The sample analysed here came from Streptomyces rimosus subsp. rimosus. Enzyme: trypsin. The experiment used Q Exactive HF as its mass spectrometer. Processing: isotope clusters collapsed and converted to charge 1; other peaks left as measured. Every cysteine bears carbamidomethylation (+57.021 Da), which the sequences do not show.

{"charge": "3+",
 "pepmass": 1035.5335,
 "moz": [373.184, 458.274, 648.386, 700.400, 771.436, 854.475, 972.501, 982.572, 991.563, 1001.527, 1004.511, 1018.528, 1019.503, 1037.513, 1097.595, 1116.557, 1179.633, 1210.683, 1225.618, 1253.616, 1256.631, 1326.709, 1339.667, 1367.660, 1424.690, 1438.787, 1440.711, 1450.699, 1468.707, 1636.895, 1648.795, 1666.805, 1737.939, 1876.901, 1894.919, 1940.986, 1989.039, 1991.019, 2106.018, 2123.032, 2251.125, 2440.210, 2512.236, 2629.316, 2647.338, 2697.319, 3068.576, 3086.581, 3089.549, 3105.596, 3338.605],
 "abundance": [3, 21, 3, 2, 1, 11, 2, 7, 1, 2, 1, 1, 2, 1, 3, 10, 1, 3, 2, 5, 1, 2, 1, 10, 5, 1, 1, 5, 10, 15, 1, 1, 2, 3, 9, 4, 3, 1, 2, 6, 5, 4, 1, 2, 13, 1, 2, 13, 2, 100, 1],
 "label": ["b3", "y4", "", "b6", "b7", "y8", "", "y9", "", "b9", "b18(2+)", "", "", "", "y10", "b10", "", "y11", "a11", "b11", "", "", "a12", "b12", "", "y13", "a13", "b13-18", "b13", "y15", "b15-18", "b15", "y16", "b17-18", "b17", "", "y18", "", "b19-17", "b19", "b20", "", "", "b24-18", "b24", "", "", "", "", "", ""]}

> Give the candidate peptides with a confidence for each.
RTDLTIATEDHNTPTLDIDKPIADPVSR (0.99)

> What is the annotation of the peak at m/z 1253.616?
m/z: 1253.616 | Ion: b11 | Description: the first 11 residues (RTDLTIATEDH), charge 1+

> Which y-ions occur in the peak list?
y4, y8, y9, y10, y11, y13, y15, y16 and y18.